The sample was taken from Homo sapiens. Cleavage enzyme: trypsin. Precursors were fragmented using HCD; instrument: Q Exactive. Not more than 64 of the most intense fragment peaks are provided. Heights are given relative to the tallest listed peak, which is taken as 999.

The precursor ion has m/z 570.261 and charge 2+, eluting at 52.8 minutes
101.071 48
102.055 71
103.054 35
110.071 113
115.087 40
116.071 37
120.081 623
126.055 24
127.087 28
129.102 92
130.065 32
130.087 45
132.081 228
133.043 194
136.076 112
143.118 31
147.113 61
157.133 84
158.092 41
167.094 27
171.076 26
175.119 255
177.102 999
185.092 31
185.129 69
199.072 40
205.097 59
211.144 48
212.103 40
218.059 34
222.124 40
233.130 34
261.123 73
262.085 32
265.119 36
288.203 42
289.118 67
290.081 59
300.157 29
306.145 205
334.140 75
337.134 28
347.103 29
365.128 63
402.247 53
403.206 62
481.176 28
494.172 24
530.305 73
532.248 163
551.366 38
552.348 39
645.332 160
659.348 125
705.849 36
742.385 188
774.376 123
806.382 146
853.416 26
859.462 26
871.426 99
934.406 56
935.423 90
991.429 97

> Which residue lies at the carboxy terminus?
Arginine [R].

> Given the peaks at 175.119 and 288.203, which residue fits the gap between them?
A gap of 113.084 fits leucine or isoleucine (L/I), residue mass 113.084.

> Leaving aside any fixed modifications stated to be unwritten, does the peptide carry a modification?
Yes, modified as follows: carbamidomethylation on the N-terminus and oxidation on M3.

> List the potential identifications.
[Carbamidomethyl]-FEM[Oxidation]EQNLR
Confidence: 85%

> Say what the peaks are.
y(1) = 175.119, y(2) = 288.203, y(3) = 402.247, y(4) = 530.305, y(5) = 659.348, y(6) = 806.382, y(7) = 935.423, b(1) = 205.097, b(2) = 334.140, b(3) = 481.176, y(1)-NH3 = 158.092, y(6)-CH4SO = 742.385, y(7)-CH4SO = 871.426, a(1) = 177.102, a(2) = 306.145, imm Q = 101.071, imm E = 102.055, imm F = 120.081

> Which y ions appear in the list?
y1, y2, y3, y4, y5, y6 and y7.